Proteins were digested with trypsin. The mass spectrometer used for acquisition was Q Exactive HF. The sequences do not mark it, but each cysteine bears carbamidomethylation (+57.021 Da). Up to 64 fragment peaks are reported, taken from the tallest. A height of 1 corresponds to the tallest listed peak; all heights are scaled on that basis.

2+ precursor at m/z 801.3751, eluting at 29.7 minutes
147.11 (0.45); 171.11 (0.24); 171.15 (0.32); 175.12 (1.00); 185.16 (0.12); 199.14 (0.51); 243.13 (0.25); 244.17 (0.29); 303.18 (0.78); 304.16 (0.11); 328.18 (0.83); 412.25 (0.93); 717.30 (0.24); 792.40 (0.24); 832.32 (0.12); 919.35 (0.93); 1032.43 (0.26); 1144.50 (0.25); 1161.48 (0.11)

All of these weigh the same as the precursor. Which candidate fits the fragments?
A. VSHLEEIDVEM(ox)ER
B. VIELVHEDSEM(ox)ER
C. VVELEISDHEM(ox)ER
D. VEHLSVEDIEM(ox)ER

Final answer: C, VVELEISDHEM(ox)ER.

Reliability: 95%
Fragment ions: 175.12 y1, 304.16 y2, 717.30 y5, 832.32 y6, 919.35 y7, 1032.43 y8, 1161.48 y9, 199.14 b2, 328.18 b3, 171.15 a2, 243.13 int EL